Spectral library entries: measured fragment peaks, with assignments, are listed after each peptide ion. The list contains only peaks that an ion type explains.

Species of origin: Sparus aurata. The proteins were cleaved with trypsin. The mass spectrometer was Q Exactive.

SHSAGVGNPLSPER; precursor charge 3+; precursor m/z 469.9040
102.055,"78" imm(E)
110.072,"123" imm(H)
129.102,"92" int. GV-CO
141.066,"110" int. SA-H2O
157.097,"47" int. GV
158.092,"42" y1-NH3
159.076,"124" int. SA
172.071,"77" int. GN
175.119,"356" y1
183.149,"187" int. PL-CO
197.103,"38" a2
201.110,"46" y3++
211.144,"74" int. PL
225.098,"275" b2
294.119,"63" b3-H2O
298.176,"55" int. PLS
312.130,"105" b3
340.688,"47" y6-H2O++
349.694,"147" y6++
365.156,"52" b4-H2O
384.188,"136" y3-NH3
401.213,"323" y3
422.177,"38" b5-H2O
440.188,"174" b5
452.223,"32" b10-NH3++
476.245,"53" y9-NH3++
488.245,"999" y4
511.261,"78" a6
521.246,"52" b6-H2O
539.256,"180" b6
568.282,"31" a7
578.267,"55" b7-H2O
583.320,"37" y5-H2O
596.277,"187" b7
601.329,"411" y5
682.322,"39" a8
692.308,"48" b8-H2O
698.381,"473" y6
710.320,"473" b8
Confidence in the match: confident

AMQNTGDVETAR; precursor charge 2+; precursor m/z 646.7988
101.071,"861" imm(Q)
102.055,"74" imm(E)
104.053,"237" imm(M)
175.090,"812" a2
175.119,"297" y1
198.087,"105" int. NT-H2O
203.085,"356" b2
216.098,"89" int. NT
243.109,"195" int. QN
246.156,"110" y2
260.106,"123" int. MQ
326.146,"83" int. QNT-H2O
331.142,"84" b3
344.159,"68" int. QNT
347.204,"319" y3
476.247,"533" y4
536.754,"382" y10-H2O++
575.315,"754" y5
690.340,"231" y6
747.362,"999" y7
830.400,"119" y8-H2O
848.412,"570" y8
945.432,"297" y9-NH3
962.451,"746" y9
1073.479,"189" y10-NH3
1090.507,"197" y10
Confidence in the match: confident

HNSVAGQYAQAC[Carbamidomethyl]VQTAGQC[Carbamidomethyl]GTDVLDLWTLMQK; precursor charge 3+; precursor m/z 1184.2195
252.110,"286" b2
257.160,"430" y2-H2O
406.210,"527" y3
438.209,"344" b4
519.295,"403" y4
620.343,"999" y5
694.328,"867" b7
806.421,"558" y6
928.428,"685" b9
1034.533,"367" y8
1056.479,"311" b10
1127.521,"527" b11
1147.620,"366" y9
1287.552,"464" b12
1386.627,"398" b13
1519.780,"633" y13
1864.897,"490" y16
Confidence in the match: confident

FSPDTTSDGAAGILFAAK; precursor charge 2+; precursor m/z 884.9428
129.102,"401" y1-H2O
147.112,"470" y1
207.112,"493" a2
289.186,"770" y3
436.254,"717" y4
549.337,"705" y5
790.479,"471" y8
918.537,"895" y10
1033.560,"746" y11
1120.593,"999" y12
1221.653,"585" y13
Confidence in the match: confident

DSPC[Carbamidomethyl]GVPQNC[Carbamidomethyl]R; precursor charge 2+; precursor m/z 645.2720
101.071,"16" imm(Q)
133.043,"20" imm(C(cam))
175.071,"38" a2
175.119,"32" y1
203.066,"13" b2
218.059,"20" int. C[Carbamidomethyl]G
226.119,"20" int. PQ
230.096,"88" int. PC[Carbamidomethyl]-CO
258.090,"140" int. PC[Carbamidomethyl]
315.112,"150" int. PC[Carbamidomethyl]G
317.128,"47" int. C[Carbamidomethyl]GV
335.149,"12" y2
337.656,"18" y5++
340.161,"14" int. PQN
414.180,"168" int. PC[Carbamidomethyl]GV
449.192,"23" y3
499.160,"26" b5-H2O
517.170,"22" b5
544.242,"171" y9++
577.248,"22" y4
588.244,"11" a6
598.227,"28" b6-H2O
616.238,"23" b6
657.275,"44" y5-NH3
674.303,"999" y5
773.371,"29" y6
830.393,"196" y7
990.422,"75" y8
1087.467,"15" y9
Confidence in the match: confident